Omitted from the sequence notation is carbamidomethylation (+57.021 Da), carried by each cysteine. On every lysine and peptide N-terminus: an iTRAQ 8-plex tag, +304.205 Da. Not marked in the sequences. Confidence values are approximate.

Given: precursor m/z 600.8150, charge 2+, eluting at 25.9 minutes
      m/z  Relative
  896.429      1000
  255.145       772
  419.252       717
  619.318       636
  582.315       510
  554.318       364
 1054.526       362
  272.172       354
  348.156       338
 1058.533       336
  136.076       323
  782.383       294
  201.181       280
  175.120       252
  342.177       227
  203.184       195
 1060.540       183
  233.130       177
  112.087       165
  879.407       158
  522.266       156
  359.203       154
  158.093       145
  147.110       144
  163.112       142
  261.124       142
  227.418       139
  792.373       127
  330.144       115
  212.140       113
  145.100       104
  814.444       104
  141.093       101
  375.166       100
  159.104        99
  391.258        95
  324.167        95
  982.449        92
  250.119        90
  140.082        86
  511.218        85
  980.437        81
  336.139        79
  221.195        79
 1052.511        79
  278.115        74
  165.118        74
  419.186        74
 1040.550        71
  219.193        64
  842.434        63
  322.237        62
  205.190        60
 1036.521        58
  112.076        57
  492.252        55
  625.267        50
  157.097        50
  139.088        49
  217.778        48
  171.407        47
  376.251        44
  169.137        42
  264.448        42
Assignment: NYPYSPR
Est. probability: 99%
Formula: C48[13C]7H81N14[15N]O15
Calculated mass: 1199.6242 Da
Matched intensity: 54%
Cleavages seen: 6 of 6
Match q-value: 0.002
Residues the ladder does not order: none
Fragment annotation:
imm. R-NH3	112.087
imm. Y	136.076
y1-NH3	158.093
y1	175.120
int YP-CO	233.130
y2-NH3	255.145
int YP	261.124
y2	272.172
int PYS-H2O	330.144
y3-NH3	342.177
int PYS	348.156
y3	359.203
a1	391.258
b1	419.252
int YPYS	511.218
y4	522.266
a2	554.318
b2	582.315
y5	619.318
y6	782.383
a4	814.444
b4	842.434

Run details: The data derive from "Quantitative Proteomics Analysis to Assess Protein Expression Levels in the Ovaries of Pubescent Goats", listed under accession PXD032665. This sample is of Capra hircus origin. Ovarian proteins extracted, trypsin digested, iTRAQ labelled and pooled; Easy-nLC 1200 C18 nano-LC (60 min gradient) coupled to Orbitrap Exploris 480, nano-ESI positive, data-dependent acquisition with HCD. The sample: strain: Anhui white goat; material: ovary; itraq mix: prepubertal and pubertal ovaries. Digestion: trypsin.